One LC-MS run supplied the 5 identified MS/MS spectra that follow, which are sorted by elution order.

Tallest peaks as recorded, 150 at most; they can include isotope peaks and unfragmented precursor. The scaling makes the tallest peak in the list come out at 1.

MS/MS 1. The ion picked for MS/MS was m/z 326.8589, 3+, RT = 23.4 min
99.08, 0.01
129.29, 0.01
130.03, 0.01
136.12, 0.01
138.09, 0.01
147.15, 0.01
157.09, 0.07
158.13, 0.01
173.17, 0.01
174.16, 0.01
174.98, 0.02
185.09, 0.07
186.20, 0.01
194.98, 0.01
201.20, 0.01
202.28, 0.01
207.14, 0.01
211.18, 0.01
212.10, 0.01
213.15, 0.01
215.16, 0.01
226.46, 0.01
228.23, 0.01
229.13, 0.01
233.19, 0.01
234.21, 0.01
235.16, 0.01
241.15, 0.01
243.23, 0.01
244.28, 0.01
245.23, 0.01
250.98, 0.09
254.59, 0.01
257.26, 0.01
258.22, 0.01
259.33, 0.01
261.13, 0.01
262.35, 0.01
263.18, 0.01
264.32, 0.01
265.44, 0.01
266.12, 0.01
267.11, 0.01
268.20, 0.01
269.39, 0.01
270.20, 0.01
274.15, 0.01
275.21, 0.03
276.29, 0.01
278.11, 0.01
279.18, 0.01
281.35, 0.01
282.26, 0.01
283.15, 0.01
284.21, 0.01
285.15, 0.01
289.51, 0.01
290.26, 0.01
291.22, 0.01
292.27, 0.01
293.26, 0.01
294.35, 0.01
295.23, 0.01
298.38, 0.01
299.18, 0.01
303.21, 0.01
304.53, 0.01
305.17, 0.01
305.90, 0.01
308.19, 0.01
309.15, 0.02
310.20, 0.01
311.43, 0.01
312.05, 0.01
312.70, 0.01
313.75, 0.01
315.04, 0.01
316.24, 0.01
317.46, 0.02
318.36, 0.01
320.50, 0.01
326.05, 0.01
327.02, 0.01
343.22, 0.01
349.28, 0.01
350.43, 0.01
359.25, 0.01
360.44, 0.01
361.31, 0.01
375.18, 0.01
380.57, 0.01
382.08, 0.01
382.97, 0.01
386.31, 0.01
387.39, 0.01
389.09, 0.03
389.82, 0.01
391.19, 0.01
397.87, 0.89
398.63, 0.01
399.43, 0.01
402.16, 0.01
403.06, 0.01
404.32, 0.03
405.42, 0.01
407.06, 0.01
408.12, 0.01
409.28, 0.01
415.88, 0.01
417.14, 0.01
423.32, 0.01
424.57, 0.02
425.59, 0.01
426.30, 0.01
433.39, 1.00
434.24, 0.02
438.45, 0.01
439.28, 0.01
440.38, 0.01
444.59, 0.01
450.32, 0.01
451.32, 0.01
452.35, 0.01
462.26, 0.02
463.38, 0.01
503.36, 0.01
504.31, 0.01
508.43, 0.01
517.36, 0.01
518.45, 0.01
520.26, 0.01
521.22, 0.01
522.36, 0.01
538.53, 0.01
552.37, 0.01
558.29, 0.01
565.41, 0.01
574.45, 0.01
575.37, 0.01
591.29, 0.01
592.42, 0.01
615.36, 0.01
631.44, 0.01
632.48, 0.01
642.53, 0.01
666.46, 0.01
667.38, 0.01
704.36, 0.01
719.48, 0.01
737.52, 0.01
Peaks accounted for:
  157.09 a2
  185.09 b2
  250.98 y4-NH3++
  275.21 y2
  397.87 y6++
  404.32 y3
  405.42 y3 M+1
  433.39 y7++
Plausible peptides:
- LAYNIEKK (99%)
Modifications: none

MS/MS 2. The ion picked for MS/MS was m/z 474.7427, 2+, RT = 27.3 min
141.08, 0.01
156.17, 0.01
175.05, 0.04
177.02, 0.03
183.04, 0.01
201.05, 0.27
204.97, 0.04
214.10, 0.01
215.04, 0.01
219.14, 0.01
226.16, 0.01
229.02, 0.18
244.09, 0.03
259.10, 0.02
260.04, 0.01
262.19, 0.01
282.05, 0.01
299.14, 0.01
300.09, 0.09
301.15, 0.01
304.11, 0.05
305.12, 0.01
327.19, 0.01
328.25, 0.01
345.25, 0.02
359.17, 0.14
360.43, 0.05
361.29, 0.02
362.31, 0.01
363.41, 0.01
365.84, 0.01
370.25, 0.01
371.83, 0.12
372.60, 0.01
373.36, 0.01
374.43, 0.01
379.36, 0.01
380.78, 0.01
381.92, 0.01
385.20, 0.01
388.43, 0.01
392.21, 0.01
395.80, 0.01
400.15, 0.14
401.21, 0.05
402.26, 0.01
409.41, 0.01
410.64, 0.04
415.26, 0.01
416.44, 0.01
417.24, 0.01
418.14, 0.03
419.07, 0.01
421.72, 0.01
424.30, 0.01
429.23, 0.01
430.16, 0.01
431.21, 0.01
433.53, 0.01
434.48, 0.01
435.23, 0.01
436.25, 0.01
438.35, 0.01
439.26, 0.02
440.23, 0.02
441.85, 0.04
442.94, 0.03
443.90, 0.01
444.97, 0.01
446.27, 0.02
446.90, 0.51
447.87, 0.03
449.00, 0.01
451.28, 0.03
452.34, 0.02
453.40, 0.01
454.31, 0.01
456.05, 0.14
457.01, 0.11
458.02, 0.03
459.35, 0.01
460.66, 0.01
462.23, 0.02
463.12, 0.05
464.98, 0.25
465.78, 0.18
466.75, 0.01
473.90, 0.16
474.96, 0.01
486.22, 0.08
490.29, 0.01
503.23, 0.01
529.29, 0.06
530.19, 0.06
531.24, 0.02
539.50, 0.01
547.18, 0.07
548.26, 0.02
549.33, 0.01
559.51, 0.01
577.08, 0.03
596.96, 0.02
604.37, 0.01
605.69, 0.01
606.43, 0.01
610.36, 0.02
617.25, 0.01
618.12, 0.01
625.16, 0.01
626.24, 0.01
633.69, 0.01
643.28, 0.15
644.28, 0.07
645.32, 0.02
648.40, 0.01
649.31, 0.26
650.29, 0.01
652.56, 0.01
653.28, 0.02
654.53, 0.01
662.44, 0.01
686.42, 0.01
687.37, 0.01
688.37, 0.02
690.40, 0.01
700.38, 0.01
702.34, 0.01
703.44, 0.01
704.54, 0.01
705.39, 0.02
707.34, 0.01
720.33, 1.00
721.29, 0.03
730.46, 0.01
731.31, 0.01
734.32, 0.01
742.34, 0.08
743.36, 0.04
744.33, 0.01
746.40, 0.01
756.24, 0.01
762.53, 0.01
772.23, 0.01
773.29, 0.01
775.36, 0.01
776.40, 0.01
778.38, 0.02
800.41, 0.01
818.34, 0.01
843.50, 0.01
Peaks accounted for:
  175.05 y1
  201.05 a2
  229.02 b2
  300.09 b3
  304.11 y2
  645.32 b6
  649.31 y5
  650.29 y5 M+1
  720.33 y6
  721.29 y6 M+1
Plausible peptides:
- VEATFPER (95%)
Modifications: none

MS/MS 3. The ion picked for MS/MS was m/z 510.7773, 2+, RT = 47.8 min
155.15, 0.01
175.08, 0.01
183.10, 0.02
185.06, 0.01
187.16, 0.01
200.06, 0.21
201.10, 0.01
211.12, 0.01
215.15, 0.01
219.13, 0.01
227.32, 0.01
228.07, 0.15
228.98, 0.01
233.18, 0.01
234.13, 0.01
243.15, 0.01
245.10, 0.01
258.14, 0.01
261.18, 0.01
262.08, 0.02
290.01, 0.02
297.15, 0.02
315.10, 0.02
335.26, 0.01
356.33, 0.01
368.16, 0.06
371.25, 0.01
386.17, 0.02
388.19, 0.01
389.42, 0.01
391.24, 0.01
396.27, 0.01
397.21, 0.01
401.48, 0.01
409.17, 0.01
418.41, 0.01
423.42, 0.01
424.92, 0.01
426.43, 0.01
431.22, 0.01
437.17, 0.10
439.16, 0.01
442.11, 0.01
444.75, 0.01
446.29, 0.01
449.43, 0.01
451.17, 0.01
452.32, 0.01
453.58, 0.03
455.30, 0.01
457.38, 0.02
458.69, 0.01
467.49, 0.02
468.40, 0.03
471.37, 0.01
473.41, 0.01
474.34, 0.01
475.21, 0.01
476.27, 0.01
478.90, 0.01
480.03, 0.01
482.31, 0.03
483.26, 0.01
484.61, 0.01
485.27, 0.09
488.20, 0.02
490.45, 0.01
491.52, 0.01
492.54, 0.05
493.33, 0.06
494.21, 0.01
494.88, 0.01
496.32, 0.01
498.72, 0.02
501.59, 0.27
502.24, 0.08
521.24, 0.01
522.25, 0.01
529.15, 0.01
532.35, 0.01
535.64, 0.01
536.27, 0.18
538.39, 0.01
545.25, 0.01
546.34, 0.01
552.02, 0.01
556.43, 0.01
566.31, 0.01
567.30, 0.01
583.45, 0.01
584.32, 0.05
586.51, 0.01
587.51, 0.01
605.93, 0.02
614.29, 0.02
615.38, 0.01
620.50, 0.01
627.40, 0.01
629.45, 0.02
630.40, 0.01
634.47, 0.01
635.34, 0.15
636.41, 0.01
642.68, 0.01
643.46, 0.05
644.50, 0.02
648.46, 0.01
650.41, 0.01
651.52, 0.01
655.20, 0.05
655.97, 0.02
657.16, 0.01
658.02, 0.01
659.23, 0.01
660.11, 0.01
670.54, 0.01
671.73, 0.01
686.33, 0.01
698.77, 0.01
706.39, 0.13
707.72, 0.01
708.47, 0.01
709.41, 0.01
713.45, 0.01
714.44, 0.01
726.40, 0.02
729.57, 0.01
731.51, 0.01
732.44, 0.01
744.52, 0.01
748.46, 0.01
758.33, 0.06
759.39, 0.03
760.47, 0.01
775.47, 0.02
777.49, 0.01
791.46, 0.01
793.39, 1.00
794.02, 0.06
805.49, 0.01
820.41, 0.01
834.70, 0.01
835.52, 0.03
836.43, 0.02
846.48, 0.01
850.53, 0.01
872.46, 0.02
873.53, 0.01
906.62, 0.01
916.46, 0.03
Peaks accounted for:
  200.06 a2
  228.07 b2
  290.01 y2
  315.10 b3
  368.16 b4-H2O
  386.17 b4
  437.17 y3
  485.27 b5
  501.59 parent-H2O++
  536.27 y4
  584.32 b6
  635.34 y5
  636.41 y5 M+1
  706.39 y6
  793.39 y7
Plausible peptides:
- NISAVVFDR (99%)
Modifications: none

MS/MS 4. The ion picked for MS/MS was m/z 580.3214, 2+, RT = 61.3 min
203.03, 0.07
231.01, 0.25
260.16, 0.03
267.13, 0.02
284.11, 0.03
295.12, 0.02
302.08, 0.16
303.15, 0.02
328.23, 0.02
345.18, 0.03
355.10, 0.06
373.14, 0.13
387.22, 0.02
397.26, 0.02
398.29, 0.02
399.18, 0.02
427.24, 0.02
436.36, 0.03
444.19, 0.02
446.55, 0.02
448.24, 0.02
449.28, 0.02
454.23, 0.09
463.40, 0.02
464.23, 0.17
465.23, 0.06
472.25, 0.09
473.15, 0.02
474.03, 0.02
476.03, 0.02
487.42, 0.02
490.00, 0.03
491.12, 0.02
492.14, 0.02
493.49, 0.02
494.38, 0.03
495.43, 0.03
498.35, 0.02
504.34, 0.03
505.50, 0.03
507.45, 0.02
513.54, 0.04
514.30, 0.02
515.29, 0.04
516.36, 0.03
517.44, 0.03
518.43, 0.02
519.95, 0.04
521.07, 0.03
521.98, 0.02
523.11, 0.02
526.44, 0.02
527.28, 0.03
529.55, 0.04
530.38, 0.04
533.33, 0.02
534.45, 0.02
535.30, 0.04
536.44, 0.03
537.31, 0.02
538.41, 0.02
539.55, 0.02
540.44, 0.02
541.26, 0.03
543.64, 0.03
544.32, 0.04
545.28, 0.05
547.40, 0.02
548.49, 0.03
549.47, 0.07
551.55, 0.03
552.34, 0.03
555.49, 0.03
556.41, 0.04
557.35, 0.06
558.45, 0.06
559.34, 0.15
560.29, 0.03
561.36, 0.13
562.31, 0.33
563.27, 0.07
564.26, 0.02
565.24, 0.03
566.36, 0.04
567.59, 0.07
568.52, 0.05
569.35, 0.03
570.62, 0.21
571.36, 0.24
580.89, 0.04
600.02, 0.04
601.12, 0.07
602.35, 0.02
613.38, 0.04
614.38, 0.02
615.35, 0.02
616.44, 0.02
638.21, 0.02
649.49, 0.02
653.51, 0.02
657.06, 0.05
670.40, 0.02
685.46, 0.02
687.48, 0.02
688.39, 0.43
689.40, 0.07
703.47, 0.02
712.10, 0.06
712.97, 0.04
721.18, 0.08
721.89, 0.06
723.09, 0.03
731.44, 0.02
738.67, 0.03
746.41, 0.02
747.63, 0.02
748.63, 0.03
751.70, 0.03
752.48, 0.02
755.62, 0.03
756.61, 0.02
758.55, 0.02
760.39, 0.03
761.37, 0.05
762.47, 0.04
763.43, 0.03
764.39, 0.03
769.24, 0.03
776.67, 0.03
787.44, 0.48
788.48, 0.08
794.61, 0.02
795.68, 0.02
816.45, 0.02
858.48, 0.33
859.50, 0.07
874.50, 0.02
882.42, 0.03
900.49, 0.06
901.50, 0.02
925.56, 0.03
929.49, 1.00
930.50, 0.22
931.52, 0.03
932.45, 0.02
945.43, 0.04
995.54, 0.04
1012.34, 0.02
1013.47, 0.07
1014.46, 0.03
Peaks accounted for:
  203.03 a2
  231.01 b2
  260.16 y2
  284.11 b3-H2O
  302.08 b3
  355.10 b4-H2O
  373.14 b4
  454.23 b5-H2O
  472.25 b5
  473.15 b5 M+1
  559.34 y4
  560.29 y4 M+1
  571.36 parent-H2O++
  688.39 y5
  689.40 y5 M+1
  787.44 y6
  788.48 y6 M+1
  858.48 y7
  859.50 y7 M+1
  882.42 b8-H2O
  900.49 b8
  901.50 b8 M+1
  929.49 y8
  930.50 y8 M+1
  1013.47 b9
  1014.46 b9 M+1
Plausible peptides:
- TEAAVEWILK (99%)
Modifications: none

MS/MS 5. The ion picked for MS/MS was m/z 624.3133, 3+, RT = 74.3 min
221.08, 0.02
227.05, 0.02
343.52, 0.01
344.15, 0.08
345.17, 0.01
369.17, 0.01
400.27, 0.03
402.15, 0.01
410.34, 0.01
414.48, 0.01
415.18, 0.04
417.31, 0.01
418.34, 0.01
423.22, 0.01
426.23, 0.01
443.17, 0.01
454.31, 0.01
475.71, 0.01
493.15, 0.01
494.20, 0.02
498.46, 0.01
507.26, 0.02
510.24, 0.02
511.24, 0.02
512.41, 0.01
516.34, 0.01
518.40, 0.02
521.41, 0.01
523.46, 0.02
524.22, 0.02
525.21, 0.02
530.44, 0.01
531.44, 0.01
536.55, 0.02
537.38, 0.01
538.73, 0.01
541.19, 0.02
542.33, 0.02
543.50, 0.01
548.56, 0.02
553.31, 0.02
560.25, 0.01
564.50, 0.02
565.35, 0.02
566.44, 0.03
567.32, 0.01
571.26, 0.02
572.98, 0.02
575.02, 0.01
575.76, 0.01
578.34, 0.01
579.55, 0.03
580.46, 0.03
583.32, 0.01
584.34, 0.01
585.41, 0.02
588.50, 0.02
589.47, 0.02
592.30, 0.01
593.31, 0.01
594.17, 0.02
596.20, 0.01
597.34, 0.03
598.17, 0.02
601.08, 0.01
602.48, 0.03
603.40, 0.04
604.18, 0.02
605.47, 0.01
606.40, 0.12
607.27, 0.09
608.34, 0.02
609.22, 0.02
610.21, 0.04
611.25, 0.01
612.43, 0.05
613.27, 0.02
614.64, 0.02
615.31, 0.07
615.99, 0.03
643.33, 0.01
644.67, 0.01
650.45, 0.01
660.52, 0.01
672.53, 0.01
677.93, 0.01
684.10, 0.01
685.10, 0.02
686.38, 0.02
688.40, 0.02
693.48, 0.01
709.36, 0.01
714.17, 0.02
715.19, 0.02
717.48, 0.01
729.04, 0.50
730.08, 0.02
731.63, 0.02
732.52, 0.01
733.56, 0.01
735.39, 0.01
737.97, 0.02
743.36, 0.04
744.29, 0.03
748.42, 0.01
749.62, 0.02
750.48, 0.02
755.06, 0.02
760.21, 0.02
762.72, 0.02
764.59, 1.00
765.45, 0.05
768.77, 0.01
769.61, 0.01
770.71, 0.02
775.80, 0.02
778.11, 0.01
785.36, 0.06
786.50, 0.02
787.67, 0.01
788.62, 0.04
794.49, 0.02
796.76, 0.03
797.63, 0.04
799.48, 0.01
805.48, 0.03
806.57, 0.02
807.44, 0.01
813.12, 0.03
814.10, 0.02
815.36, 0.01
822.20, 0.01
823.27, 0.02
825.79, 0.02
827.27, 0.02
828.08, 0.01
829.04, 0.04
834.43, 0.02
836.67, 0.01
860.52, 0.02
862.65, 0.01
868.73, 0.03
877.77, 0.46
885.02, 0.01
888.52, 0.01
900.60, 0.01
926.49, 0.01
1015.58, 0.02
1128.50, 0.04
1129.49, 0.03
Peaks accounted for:
  227.05 b2-NH3
  344.15 y3
  415.18 y4
  597.34 y6-H2O
  615.31 y6
  729.04 b13++
  743.36 y7
  744.29 y7 M+1
  764.59 b14++
  785.36 b7
  786.50 b7 M+1
  877.77 b16++
  1015.58 b9
  1128.50 b10
  1129.49 b10 M+1
Plausible peptides:
- KDVDDLVDDIKEAAPEV (98%)
Modifications: none

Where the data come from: Digestion: trypsin. How were the spectra acquired? On LTQ Orbitrap Velos, using CID. MS2 resolution: low (0.5 m/z tolerance).